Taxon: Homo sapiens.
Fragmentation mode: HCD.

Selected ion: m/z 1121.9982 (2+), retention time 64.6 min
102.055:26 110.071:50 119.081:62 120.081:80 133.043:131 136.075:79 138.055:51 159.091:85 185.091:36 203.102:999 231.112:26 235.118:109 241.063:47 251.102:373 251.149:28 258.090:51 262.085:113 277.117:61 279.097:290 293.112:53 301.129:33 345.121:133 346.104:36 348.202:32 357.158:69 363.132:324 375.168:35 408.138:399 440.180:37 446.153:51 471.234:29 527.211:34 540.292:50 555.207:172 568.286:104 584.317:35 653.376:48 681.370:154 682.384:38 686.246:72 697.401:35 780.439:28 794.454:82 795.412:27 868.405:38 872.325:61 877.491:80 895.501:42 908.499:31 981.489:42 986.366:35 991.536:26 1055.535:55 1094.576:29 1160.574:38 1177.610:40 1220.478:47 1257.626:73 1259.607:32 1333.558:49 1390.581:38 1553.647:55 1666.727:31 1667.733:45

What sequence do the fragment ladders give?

The precursor, m/z 1121.9982 with charge state 2+, has neutral mass 2241.982 Da.

Series: y; read from: C-terminus; start: water plus a proton (19.018):
y2 203.102: +184.084 = possibly P + S
y3 363.132: +160.030 = C(+57.02)
y? 1160.574: +797.442 = a stretch of undetermined residues
y? 1257.626: +97.052 = P
Last y ion to whole peptide (MH+): 985.36 = a stretch of undetermined residues

Here is the b series, read from the N-terminus and starting from a proton (1.007):
b2 279.097: +278.090 = possibly D + Y, or F + M, or M + M(+15.99)
b3 408.138: +129.041 = E
b4 555.207: +147.069 = F
b5 686.246: +131.039 = M
b6 872.325: +186.079 = W
b7 986.366: +114.041 = N
b9 1220.478: +234.112 = possibly A + Y, or F + S, or H + P
b10 1333.558: +113.080 = L/I
b11 1390.581: +57.023 = G
b12 1553.647: +163.066 = Y
b13 1666.727: +113.080 = L/I

Given the precursor mass, the b ion at 1220.478 and the y ion at 1160.574 break bonds that are 137.06 apart: H
Given the precursor mass, the b ion at 1666.727 and the y ion at 363.132 break bonds that are 214.14 apart: possibly L/I + T

These steps get as far as (278.090 Da)EFMWNPHLGYL(214.14 Da)C[+57.0215](184.084 Da), leaving the gaps open. L = Leu or Ile.

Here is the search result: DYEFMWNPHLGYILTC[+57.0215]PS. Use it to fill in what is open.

278.090 = DY (calculated 278.090)
214.14 = LT (calculated 214.132)
184.084 = PS (calculated 184.085)
Its calculated mass is 2241.986 Da, and the precursor gives 2241.982.

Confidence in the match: 99%
Interpreted peaks: Imm-E at 102.055; Imm-H at 110.071; Imm-F at 120.081; Imm-C(cam) at 133.043; Imm-Y at 136.075; Imm-W at 159.091; y(2)-H2O at 185.091; y(2) at 203.102; internal PH at 235.118; a(2) at 251.102; internal HL at 251.149; internal C[+57.0215]P at 258.090; internal TC[+57.0215] at 262.085; internal EF at 277.117; b(2) at 279.097; internal YE at 293.112; internal WN at 301.129; y(3)-H2O at 345.121; internal PHL at 348.202; internal LTC[+57.0215]-H2O at 357.158; y(3) at 363.132; internal LTC[+57.0215] at 375.168; b(3) at 408.138; internal YEF at 440.180; internal HLGY at 471.234; a(4) at 527.211; b(4) at 555.207; internal PHLGY at 568.286; internal PHLGYI at 681.370; b(5) at 686.246; b(6) at 872.325; b(7) at 986.366; y(10) at 1160.574; b(9) at 1220.478; y(11) at 1257.626; b(10) at 1333.558; b(11) at 1390.581; b(12) at 1553.647; b(13) at 1666.727; b(13) iso1 at 1667.733